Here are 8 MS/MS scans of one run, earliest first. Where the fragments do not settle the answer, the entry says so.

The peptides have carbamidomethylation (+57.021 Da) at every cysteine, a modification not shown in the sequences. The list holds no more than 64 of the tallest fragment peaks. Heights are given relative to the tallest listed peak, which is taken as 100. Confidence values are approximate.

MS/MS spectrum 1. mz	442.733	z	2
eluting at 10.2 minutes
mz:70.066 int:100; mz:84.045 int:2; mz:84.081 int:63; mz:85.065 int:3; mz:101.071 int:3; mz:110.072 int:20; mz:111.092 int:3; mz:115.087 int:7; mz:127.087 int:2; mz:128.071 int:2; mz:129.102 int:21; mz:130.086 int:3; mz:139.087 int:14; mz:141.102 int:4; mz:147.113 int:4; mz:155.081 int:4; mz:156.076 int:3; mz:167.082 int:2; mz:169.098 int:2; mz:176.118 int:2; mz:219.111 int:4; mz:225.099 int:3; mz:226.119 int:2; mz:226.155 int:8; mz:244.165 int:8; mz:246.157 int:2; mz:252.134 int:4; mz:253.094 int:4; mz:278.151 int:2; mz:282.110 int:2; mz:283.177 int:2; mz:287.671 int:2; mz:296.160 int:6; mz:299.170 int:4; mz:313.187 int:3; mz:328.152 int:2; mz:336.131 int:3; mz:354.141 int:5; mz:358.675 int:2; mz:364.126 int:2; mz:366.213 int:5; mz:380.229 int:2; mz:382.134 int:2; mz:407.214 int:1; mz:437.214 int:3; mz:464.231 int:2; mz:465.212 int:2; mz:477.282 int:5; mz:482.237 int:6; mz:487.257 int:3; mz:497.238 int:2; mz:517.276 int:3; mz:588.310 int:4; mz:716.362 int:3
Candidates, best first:
  APQAAAEAR: 75%
Fragment annotation:
mz:70.066 int:100 immonium P; mz:84.045 int:2 immonium E-H2O; mz:84.081 int:63 ?; mz:85.065 int:3 ?; mz:101.071 int:3 immonium Q; mz:110.072 int:20 ?; mz:111.092 int:3 ?; mz:115.087 int:7 ?; mz:127.087 int:2 ?; mz:128.071 int:2 ?; mz:129.102 int:21 ?; mz:130.086 int:3 ?; mz:139.087 int:14 ?; mz:141.102 int:4 a2; mz:147.113 int:4 ?; mz:155.081 int:4 ?; mz:156.076 int:3 ?; mz:167.082 int:2 ?; mz:169.098 int:2 b2; mz:176.118 int:2 ?; mz:219.111 int:4 ?; mz:225.099 int:3 ?; mz:226.119 int:2 ?; mz:226.155 int:8 ?; mz:244.165 int:8 ?; mz:246.157 int:2 y2; mz:252.134 int:4 ?; mz:253.094 int:4 ?; mz:278.151 int:2 ?; mz:282.110 int:2 ?; mz:283.177 int:2 ?; mz:287.671 int:2 ?; mz:296.160 int:6 ?; mz:299.170 int:4 ?; mz:313.187 int:3 ?; mz:328.152 int:2 ?; mz:336.131 int:3 ?; mz:354.141 int:5 ?; mz:358.675 int:2 ?; mz:364.126 int:2 ?; mz:366.213 int:5 ?; mz:380.229 int:2 ?; mz:382.134 int:2 ?; mz:407.214 int:1 y8²⁺; mz:437.214 int:3 ?; mz:464.231 int:2 ?; mz:465.212 int:2 ?; mz:477.282 int:5 ?; mz:482.237 int:6 ?; mz:487.257 int:3 ?; mz:497.238 int:2 ?; mz:517.276 int:3 y5; mz:588.310 int:4 y6; mz:716.362 int:3 y7

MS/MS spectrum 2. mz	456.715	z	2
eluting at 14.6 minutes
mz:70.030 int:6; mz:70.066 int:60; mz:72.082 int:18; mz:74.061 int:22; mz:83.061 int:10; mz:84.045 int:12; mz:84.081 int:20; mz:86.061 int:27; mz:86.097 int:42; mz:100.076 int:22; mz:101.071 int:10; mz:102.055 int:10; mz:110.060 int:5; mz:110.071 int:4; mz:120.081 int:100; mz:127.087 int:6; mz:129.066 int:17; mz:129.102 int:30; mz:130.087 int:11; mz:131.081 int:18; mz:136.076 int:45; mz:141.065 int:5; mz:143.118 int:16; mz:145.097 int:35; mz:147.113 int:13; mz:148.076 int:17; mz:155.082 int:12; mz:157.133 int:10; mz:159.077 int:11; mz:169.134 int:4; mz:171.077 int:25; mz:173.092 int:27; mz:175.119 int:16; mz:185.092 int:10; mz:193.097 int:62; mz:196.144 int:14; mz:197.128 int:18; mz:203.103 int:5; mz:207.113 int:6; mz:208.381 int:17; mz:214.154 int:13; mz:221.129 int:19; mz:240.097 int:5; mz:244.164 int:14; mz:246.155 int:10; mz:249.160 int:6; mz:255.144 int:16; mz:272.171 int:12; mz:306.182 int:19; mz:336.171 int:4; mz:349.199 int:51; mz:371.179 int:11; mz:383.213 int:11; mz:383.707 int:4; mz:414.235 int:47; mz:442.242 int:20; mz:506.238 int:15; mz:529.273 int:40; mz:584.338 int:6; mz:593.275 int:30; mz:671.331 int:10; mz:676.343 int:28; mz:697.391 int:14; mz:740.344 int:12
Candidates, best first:
  ATFSSM[Oxidation]PR: 99%
Elemental formula: C38H61N11O13S
Share of listed intensity explained: 36%
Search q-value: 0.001
Organism: Felis catus
Fragment annotation:
mz:70.030 int:6 ?; mz:70.066 int:60 immonium P; mz:72.082 int:18 ?; mz:74.061 int:22 immonium T; mz:83.061 int:10 ?; mz:84.045 int:12 ?; mz:84.081 int:20 ?; mz:86.061 int:27 ?; mz:86.097 int:42 ?; mz:100.076 int:22 ?; mz:101.071 int:10 ?; mz:102.055 int:10 ?; mz:110.060 int:5 ?; mz:110.071 int:4 ?; mz:120.081 int:100 immonium F; mz:127.087 int:6 ?; mz:129.066 int:17 ?; mz:129.102 int:30 ?; mz:130.087 int:11 ?; mz:131.081 int:18 ?; mz:136.076 int:45 ?; mz:141.065 int:5 ?; mz:143.118 int:16 ?; mz:145.097 int:35 a2; mz:147.113 int:13 ?; mz:148.076 int:17 ?; mz:155.082 int:12 b2-H2O; mz:157.133 int:10 ?; mz:159.077 int:11 ?; mz:169.134 int:4 ?; mz:171.077 int:25 ?; mz:173.092 int:27 b2; mz:175.119 int:16 y1; mz:185.092 int:10 ?; mz:193.097 int:62 ?; mz:196.144 int:14 ?; mz:197.128 int:18 ?; mz:203.103 int:5 ?; mz:207.113 int:6 ?; mz:208.381 int:17 ?; mz:214.154 int:13 ?; mz:221.129 int:19 ?; mz:240.097 int:5 ?; mz:244.164 int:14 ?; mz:246.155 int:10 ?; mz:249.160 int:6 ?; mz:255.144 int:16 y2-NH3; mz:272.171 int:12 y2; mz:306.182 int:19 ?; mz:336.171 int:4 ?; mz:349.199 int:51 ?; mz:371.179 int:11 ?; mz:383.213 int:11 ?; mz:383.707 int:4 ?; mz:414.235 int:47 ?; mz:442.242 int:20 y4-CH4SO; mz:506.238 int:15 y4; mz:529.273 int:40 y5-CH4SO; mz:584.338 int:6 ?; mz:593.275 int:30 y5; mz:671.331 int:10 ?; mz:676.343 int:28 y6-CH4SO; mz:697.391 int:14 ?; mz:740.344 int:12 y6

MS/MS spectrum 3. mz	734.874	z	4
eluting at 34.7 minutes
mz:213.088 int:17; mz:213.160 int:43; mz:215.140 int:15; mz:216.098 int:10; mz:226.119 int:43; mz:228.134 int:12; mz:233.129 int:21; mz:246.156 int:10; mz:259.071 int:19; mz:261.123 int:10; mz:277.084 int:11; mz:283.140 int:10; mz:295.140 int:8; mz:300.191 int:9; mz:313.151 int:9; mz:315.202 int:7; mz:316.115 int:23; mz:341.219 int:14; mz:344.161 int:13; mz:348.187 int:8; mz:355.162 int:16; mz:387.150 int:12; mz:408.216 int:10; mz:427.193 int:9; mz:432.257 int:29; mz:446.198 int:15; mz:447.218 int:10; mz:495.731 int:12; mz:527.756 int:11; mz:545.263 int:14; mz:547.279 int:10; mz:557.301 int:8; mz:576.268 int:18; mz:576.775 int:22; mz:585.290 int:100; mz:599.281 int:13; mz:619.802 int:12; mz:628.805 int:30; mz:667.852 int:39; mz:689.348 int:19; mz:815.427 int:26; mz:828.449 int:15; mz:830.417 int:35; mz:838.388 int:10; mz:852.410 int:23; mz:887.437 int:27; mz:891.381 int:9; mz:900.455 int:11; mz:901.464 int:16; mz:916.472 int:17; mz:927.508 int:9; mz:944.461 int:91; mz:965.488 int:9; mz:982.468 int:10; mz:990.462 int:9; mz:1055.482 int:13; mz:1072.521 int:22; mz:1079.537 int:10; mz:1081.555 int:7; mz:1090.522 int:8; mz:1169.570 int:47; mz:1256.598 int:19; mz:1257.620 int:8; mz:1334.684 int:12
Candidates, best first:
  IVQTYHVNM[Oxidation]AGTNPYTTITPQEINSK: 60%
Fragment annotation:
mz:213.088 int:17 ?; mz:213.160 int:43 b2; mz:215.140 int:15 ?; mz:216.098 int:10 ?; mz:226.119 int:43 ?; mz:228.134 int:12 ?; mz:233.129 int:21 ?; mz:246.156 int:10 ?; mz:259.071 int:19 ?; mz:261.123 int:10 ?; mz:277.084 int:11 ?; mz:283.140 int:10 ?; mz:295.140 int:8 ?; mz:300.191 int:9 ?; mz:313.151 int:9 ?; mz:315.202 int:7 ?; mz:316.115 int:23 ?; mz:341.219 int:14 b3; mz:344.161 int:13 ?; mz:348.187 int:8 y3; mz:355.162 int:16 ?; mz:387.150 int:12 ?; mz:408.216 int:10 y7²⁺; mz:427.193 int:9 ?; mz:432.257 int:29 ?; mz:446.198 int:15 ?; mz:447.218 int:10 ?; mz:495.731 int:12 ?; mz:527.756 int:11 ?; mz:545.263 int:14 ?; mz:547.279 int:10 ?; mz:557.301 int:8 ?; mz:576.268 int:18 ?; mz:576.775 int:22 ?; mz:585.290 int:100 ?; mz:599.281 int:13 ?; mz:619.802 int:12 ?; mz:628.805 int:30 ?; mz:667.852 int:39 ?; mz:689.348 int:19 y12-NH3²⁺; mz:815.427 int:26 y7; mz:828.449 int:15 ?; mz:830.417 int:35 ?; mz:838.388 int:10 ?; mz:852.410 int:23 ?; mz:887.437 int:27 ?; mz:891.381 int:9 ?; mz:900.455 int:11 ?; mz:901.464 int:16 ?; mz:916.472 int:17 y8; mz:927.508 int:9 ?; mz:944.461 int:91 ?; mz:965.488 int:9 ?; mz:982.468 int:10 y18-H2O²⁺; mz:990.462 int:9 ?; mz:1055.482 int:13 ?; mz:1072.521 int:22 ?; mz:1079.537 int:10 ?; mz:1081.555 int:7 ?; mz:1090.522 int:8 ?; mz:1169.570 int:47 ?; mz:1256.598 int:19 ?; mz:1257.620 int:8 ?; mz:1334.684 int:12 ?
Apparently also in the isolation window: VLSPQGGPWDSVAR (2+, m/z 734.87): y2 246.156, b3 300.191, y4 432.257, y7 830.417, y8 887.437, y9 944.461, y10 1072.521, y11 1169.570, y12 1256.598

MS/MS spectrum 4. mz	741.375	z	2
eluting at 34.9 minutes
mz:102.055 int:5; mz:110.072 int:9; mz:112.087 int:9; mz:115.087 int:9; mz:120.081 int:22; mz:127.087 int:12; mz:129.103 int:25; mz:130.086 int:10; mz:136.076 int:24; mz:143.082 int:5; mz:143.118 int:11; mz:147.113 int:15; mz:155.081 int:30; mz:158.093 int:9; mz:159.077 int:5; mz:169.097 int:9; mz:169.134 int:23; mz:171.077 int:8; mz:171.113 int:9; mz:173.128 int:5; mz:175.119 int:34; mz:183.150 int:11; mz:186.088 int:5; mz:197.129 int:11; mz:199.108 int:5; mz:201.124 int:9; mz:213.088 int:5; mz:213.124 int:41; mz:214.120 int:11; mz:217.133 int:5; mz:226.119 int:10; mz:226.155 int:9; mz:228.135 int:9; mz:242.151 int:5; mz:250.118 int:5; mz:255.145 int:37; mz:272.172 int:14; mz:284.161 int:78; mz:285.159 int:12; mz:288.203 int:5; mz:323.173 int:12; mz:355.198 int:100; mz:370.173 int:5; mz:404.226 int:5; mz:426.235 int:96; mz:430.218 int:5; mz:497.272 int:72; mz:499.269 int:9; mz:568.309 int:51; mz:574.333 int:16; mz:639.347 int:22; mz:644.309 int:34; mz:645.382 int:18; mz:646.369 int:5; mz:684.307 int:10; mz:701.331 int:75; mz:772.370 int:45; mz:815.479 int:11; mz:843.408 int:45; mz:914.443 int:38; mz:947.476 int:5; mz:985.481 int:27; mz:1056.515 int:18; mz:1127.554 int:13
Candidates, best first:
  QLPSAAFFSETQR: 99%
Elemental formula: C66H100N18O21
Share of listed intensity explained: 30%
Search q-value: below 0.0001
Organism: Felis catus
Fragment annotation:
mz:102.055 int:5 immonium E; mz:110.072 int:9 ?; mz:112.087 int:9 immonium R-NH3; mz:115.087 int:9 ?; mz:120.081 int:22 immonium F; mz:127.087 int:12 ?; mz:129.103 int:25 ?; mz:130.086 int:10 ?; mz:136.076 int:24 ?; mz:143.082 int:5 ?; mz:143.118 int:11 ?; mz:147.113 int:15 ?; mz:155.081 int:30 ?; mz:158.093 int:9 y1-NH3; mz:159.077 int:5 ?; mz:169.097 int:9 ?; mz:169.134 int:23 ?; mz:171.077 int:8 ?; mz:171.113 int:9 ?; mz:173.128 int:5 ?; mz:175.119 int:34 y1; mz:183.150 int:11 ?; mz:186.088 int:5 ?; mz:197.129 int:11 ?; mz:199.108 int:5 ?; mz:201.124 int:9 ?; mz:213.088 int:5 ?; mz:213.124 int:41 ?; mz:214.120 int:11 ?; mz:217.133 int:5 ?; mz:226.119 int:10 ?; mz:226.155 int:9 ?; mz:228.135 int:9 ?; mz:242.151 int:5 b2; mz:250.118 int:5 ?; mz:255.145 int:37 ?; mz:272.172 int:14 ?; mz:284.161 int:78 ?; mz:285.159 int:12 ?; mz:288.203 int:5 ?; mz:323.173 int:12 ?; mz:355.198 int:100 ?; mz:370.173 int:5 ?; mz:404.226 int:5 y3; mz:426.235 int:96 b4; mz:430.218 int:5 ?; mz:497.272 int:72 b5; mz:499.269 int:9 ?; mz:568.309 int:51 b6; mz:574.333 int:16 ?; mz:639.347 int:22 ?; mz:644.309 int:34 ?; mz:645.382 int:18 ?; mz:646.369 int:5 ?; mz:684.307 int:10 ?; mz:701.331 int:75 ?; mz:772.370 int:45 ?; mz:815.479 int:11 ?; mz:843.408 int:45 ?; mz:914.443 int:38 y7; mz:947.476 int:5 ?; mz:985.481 int:27 y8; mz:1056.515 int:18 y9; mz:1127.554 int:13 ?

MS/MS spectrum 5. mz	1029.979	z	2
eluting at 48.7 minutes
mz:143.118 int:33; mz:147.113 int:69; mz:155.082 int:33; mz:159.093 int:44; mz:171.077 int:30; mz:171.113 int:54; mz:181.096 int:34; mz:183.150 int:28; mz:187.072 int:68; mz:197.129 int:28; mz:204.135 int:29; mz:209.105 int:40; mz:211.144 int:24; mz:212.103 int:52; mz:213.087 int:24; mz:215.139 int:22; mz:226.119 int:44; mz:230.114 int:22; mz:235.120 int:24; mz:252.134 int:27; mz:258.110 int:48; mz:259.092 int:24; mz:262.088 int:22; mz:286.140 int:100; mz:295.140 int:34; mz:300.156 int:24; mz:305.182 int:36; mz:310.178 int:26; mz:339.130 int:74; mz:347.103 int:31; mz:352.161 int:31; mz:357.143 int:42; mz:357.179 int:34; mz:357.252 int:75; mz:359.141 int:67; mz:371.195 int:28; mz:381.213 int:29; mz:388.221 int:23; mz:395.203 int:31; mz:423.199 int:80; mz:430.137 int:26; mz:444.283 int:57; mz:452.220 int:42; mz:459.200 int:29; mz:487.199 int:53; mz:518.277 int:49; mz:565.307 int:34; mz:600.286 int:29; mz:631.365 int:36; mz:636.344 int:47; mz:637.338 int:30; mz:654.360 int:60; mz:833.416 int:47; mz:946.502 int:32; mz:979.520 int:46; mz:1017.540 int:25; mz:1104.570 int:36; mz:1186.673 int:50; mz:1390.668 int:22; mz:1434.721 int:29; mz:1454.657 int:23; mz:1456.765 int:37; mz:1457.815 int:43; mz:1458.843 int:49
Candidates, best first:
  ADCTITM[Oxidation]ADSDLLALM[Oxidation]TGK: 90%
Elemental formula: C83H143N21O33S3
Share of listed intensity explained: 17%
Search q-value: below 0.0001
Organism: Felis catus
Fragment annotation:
mz:143.118 int:33 ?; mz:147.113 int:69 y1; mz:155.082 int:33 ?; mz:159.093 int:44 ?; mz:171.077 int:30 ?; mz:171.113 int:54 ?; mz:181.096 int:34 ?; mz:183.150 int:28 ?; mz:187.072 int:68 b2; mz:197.129 int:28 ?; mz:204.135 int:29 y2; mz:209.105 int:40 ?; mz:211.144 int:24 ?; mz:212.103 int:52 ?; mz:213.087 int:24 ?; mz:215.139 int:22 ?; mz:226.119 int:44 ?; mz:230.114 int:22 ?; mz:235.120 int:24 ?; mz:252.134 int:27 ?; mz:258.110 int:48 ?; mz:259.092 int:24 ?; mz:262.088 int:22 ?; mz:286.140 int:100 ?; mz:295.140 int:34 ?; mz:300.156 int:24 ?; mz:305.182 int:36 y3; mz:310.178 int:26 ?; mz:339.130 int:74 ?; mz:347.103 int:31 b3; mz:352.161 int:31 ?; mz:357.143 int:42 ?; mz:357.179 int:34 ?; mz:357.252 int:75 ?; mz:359.141 int:67 ?; mz:371.195 int:28 ?; mz:381.213 int:29 ?; mz:388.221 int:23 y4-CH4SO; mz:395.203 int:31 ?; mz:423.199 int:80 ?; mz:430.137 int:26 b4-H2O; mz:444.283 int:57 ?; mz:452.220 int:42 y4; mz:459.200 int:29 ?; mz:487.199 int:53 ?; mz:518.277 int:49 ?; mz:565.307 int:34 y5; mz:600.286 int:29 ?; mz:631.365 int:36 ?; mz:636.344 int:47 y6; mz:637.338 int:30 ?; mz:654.360 int:60 ?; mz:833.416 int:47 ?; mz:946.502 int:32 ?; mz:979.520 int:46 ?; mz:1017.540 int:25 ?; mz:1104.570 int:36 ?; mz:1186.673 int:50 ?; mz:1390.668 int:22 ?; mz:1434.721 int:29 y14-CH4SO; mz:1454.657 int:23 ?; mz:1456.765 int:37 ?; mz:1457.815 int:43 ?; mz:1458.843 int:49 ?
Apparently also in the isolation window: VADALTQAVAHM[Oxidation]DDLPTAM[Oxidation]SALSDLHAYK (3+, m/z 1029.81): b2 171.113, b3 286.140, y2 310.178, b4 357.179, y3 381.213, y4 518.277, y7 833.416, y8 946.502, y9 1017.540, y10 1104.570, b14 1454.657

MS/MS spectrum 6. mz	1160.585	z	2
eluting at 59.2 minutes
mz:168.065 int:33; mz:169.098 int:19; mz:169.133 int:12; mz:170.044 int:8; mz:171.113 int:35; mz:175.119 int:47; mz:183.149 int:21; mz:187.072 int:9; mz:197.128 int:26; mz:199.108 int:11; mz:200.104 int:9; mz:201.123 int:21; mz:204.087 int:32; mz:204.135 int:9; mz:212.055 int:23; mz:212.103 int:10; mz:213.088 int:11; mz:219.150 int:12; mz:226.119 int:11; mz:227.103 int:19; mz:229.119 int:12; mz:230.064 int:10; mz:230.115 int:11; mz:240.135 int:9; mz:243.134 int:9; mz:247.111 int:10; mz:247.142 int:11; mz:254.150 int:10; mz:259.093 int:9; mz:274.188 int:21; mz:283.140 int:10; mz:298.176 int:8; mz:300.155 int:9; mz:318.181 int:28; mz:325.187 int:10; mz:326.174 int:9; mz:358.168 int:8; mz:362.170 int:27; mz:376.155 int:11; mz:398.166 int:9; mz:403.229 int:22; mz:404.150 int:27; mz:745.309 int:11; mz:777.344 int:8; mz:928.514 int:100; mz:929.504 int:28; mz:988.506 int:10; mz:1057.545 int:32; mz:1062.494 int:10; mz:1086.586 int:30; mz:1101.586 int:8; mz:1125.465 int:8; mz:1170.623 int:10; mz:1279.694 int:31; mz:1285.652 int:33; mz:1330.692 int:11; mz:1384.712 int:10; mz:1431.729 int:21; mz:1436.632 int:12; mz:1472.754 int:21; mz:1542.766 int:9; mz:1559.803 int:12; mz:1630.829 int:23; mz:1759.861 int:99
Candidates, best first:
  VM[Oxidation]QDSLAQTTQLAEESIGNIR: 90%
Elemental formula: C95H162N28O37S
Share of listed intensity explained: 12%
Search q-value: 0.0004
Organism: Felis catus
Fragment annotation:
mz:168.065 int:33 ?; mz:169.098 int:19 ?; mz:169.133 int:12 ?; mz:170.044 int:8 ?; mz:171.113 int:35 ?; mz:175.119 int:47 y1; mz:183.149 int:21 ?; mz:187.072 int:9 ?; mz:197.128 int:26 ?; mz:199.108 int:11 ?; mz:200.104 int:9 ?; mz:201.123 int:21 ?; mz:204.087 int:32 ?; mz:204.135 int:9 ?; mz:212.055 int:23 ?; mz:212.103 int:10 ?; mz:213.088 int:11 ?; mz:219.150 int:12 ?; mz:226.119 int:11 ?; mz:227.103 int:19 ?; mz:229.119 int:12 ?; mz:230.064 int:10 ?; mz:230.115 int:11 ?; mz:240.135 int:9 ?; mz:243.134 int:9 ?; mz:247.111 int:10 b2; mz:247.142 int:11 ?; mz:254.150 int:10 ?; mz:259.093 int:9 ?; mz:274.188 int:21 ?; mz:283.140 int:10 ?; mz:298.176 int:8 ?; mz:300.155 int:9 ?; mz:318.181 int:28 ?; mz:325.187 int:10 ?; mz:326.174 int:9 ?; mz:358.168 int:8 ?; mz:362.170 int:27 ?; mz:376.155 int:11 ?; mz:398.166 int:9 ?; mz:403.229 int:22 ?; mz:404.150 int:27 ?; mz:745.309 int:11 ?; mz:777.344 int:8 ?; mz:928.514 int:100 ?; mz:929.504 int:28 ?; mz:988.506 int:10 y9; mz:1057.545 int:32 ?; mz:1062.494 int:10 ?; mz:1086.586 int:30 ?; mz:1101.586 int:8 y10; mz:1125.465 int:8 ?; mz:1170.623 int:10 ?; mz:1279.694 int:31 ?; mz:1285.652 int:33 ?; mz:1330.692 int:11 y12; mz:1384.712 int:10 ?; mz:1431.729 int:21 y13; mz:1436.632 int:12 ?; mz:1472.754 int:21 ?; mz:1542.766 int:9 y14-NH3; mz:1559.803 int:12 y14; mz:1630.829 int:23 y15; mz:1759.861 int:99 ?

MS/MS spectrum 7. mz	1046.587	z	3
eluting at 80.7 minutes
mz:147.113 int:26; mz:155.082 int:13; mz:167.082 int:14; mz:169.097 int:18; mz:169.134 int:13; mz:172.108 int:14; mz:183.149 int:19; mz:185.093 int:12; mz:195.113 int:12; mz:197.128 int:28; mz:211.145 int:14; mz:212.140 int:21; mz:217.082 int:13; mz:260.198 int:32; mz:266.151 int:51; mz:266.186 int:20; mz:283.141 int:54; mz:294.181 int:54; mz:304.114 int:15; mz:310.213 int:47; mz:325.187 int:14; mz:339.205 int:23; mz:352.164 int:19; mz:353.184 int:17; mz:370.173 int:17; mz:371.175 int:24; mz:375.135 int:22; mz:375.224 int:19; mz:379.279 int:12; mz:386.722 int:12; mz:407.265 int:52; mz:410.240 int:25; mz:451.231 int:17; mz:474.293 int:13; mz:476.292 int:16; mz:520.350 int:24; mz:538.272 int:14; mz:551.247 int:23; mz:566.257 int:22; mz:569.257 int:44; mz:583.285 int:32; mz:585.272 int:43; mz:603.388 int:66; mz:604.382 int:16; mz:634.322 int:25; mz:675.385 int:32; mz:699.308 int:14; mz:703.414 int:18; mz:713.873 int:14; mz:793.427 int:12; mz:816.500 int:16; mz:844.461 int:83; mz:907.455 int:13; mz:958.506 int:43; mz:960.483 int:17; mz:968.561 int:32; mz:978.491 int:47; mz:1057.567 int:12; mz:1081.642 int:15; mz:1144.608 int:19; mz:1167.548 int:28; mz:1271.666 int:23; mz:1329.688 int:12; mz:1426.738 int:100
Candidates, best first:
  TDSPPAPIQAPPVILTLPGQSVNPLCVDIK: 99%
Elemental formula: C141H233N35O43S
Share of listed intensity explained: 66%
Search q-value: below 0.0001
Organism: Felis catus
Fragment annotation:
mz:147.113 int:26 y1; mz:155.082 int:13 ?; mz:167.082 int:14 ?; mz:169.097 int:18 ?; mz:169.134 int:13 ?; mz:172.108 int:14 ?; mz:183.149 int:19 ?; mz:185.093 int:12 ?; mz:195.113 int:12 ?; mz:197.128 int:28 ?; mz:211.145 int:14 ?; mz:212.140 int:21 ?; mz:217.082 int:13 b2; mz:260.198 int:32 y2; mz:266.151 int:51 int. PPA; mz:266.186 int:20 ?; mz:283.141 int:54 int. PGQ; mz:294.181 int:54 int. PPV; mz:304.114 int:15 b3; mz:310.213 int:47 int. PVI; mz:325.187 int:14 int. NPL; mz:339.205 int:23 int. PIQ; mz:352.164 int:19 ?; mz:353.184 int:17 int. SPPA; mz:370.173 int:17 int. PGQS; mz:371.175 int:24 int. PLC; mz:375.135 int:22 int. CVD; mz:375.224 int:19 y3; mz:379.279 int:12 ?; mz:386.722 int:12 ?; mz:407.265 int:52 int. PPVI; mz:410.240 int:25 int. APIQ; mz:451.231 int:17 ?; mz:474.293 int:13 y4; mz:476.292 int:16 ?; mz:520.350 int:24 int. PPVIL; mz:538.272 int:14 ?; mz:551.247 int:23 b6-H2O; mz:566.257 int:22 ?; mz:569.257 int:44 b6; mz:583.285 int:32 int. PGQSVN; mz:585.272 int:43 int. PLCVD; mz:603.388 int:66 ?; mz:604.382 int:16 ?; mz:634.322 int:25 y5; mz:675.385 int:32 ?; mz:699.308 int:14 ?; mz:703.414 int:18 ?; mz:713.873 int:14 y13²⁺; mz:793.427 int:12 ?; mz:816.500 int:16 ?; mz:844.461 int:83 y7; mz:907.455 int:13 b9; mz:958.506 int:43 y8; mz:960.483 int:17 b10-H2O; mz:968.561 int:32 ?; mz:978.491 int:47 b10; mz:1057.567 int:12 y9; mz:1081.642 int:15 ?; mz:1144.608 int:19 y10; mz:1167.548 int:28 ?; mz:1271.666 int:23 b13; mz:1329.688 int:12 y12; mz:1426.738 int:100 y13

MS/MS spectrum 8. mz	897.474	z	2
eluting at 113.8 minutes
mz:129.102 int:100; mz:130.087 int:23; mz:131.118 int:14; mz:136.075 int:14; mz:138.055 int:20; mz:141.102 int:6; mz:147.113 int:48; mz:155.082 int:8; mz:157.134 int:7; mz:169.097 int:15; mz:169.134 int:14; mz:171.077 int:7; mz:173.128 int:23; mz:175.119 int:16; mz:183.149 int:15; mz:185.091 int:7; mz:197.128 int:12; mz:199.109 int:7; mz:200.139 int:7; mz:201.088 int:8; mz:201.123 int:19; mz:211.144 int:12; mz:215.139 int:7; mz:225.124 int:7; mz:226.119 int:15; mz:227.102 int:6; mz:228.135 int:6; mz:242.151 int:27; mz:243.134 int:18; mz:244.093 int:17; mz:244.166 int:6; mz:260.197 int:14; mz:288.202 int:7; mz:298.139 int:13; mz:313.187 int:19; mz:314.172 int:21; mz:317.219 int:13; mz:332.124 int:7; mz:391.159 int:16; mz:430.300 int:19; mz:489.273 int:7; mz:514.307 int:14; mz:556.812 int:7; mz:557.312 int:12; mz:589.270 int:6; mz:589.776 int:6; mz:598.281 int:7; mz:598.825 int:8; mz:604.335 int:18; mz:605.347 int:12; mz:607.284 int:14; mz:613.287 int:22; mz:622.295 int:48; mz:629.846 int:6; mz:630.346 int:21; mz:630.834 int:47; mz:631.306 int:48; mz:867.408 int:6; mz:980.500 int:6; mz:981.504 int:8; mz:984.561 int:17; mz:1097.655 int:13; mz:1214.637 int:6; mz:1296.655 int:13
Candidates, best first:
  SLDSFM[Oxidation]LSPEAAVGLLK: 90%
Elemental formula: C80H132N18O26S
Share of listed intensity explained: 29%
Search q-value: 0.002
Organism: Felis catus
Fragment annotation:
mz:129.102 int:100 y1-H2O; mz:130.087 int:23 y1-NH3; mz:131.118 int:14 ?; mz:136.075 int:14 ?; mz:138.055 int:20 ?; mz:141.102 int:6 ?; mz:147.113 int:48 y1; mz:155.082 int:8 ?; mz:157.134 int:7 ?; mz:169.097 int:15 ?; mz:169.134 int:14 ?; mz:171.077 int:7 ?; mz:173.128 int:23 a2; mz:175.119 int:16 ?; mz:183.149 int:15 ?; mz:185.091 int:7 ?; mz:197.128 int:12 ?; mz:199.109 int:7 ?; mz:200.139 int:7 ?; mz:201.088 int:8 ?; mz:201.123 int:19 b2; mz:211.144 int:12 ?; mz:215.139 int:7 ?; mz:225.124 int:7 ?; mz:226.119 int:15 ?; mz:227.102 int:6 ?; mz:228.135 int:6 ?; mz:242.151 int:27 ?; mz:243.134 int:18 ?; mz:244.093 int:17 ?; mz:244.166 int:6 ?; mz:260.197 int:14 y2; mz:288.202 int:7 ?; mz:298.139 int:13 b3-H2O; mz:313.187 int:19 ?; mz:314.172 int:21 ?; mz:317.219 int:13 ?; mz:332.124 int:7 ?; mz:391.159 int:16 ?; mz:430.300 int:19 y4; mz:489.273 int:7 ?; mz:514.307 int:14 ?; mz:556.812 int:7 ?; mz:557.312 int:12 ?; mz:589.270 int:6 ?; mz:589.776 int:6 ?; mz:598.281 int:7 ?; mz:598.825 int:8 ?; mz:604.335 int:18 ?; mz:605.347 int:12 ?; mz:607.284 int:14 ?; mz:613.287 int:22 ?; mz:622.295 int:48 ?; mz:629.846 int:6 ?; mz:630.346 int:21 ?; mz:630.834 int:47 ?; mz:631.306 int:48 ?; mz:867.408 int:6 ?; mz:980.500 int:6 ?; mz:981.504 int:8 ?; mz:984.561 int:17 y10; mz:1097.655 int:13 y11; mz:1214.637 int:6 ?; mz:1296.655 int:13 ?

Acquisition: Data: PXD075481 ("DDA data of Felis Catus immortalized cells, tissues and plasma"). organism=Felis catus. Resource study building a PeptideAtlas of the domestic cat proteome from immortalized feline cell lines, several tissues and serum using DDA proteomics. Tissues come from a single healthy cat, acquired as technical replicate runs; the aim is identification coverage, not comparison between groups. Conditions of this sample: material: brain tissue; health: healthy. Protease for the digest: trypsin. These are HCD spectra acquired on Q Exactive HF.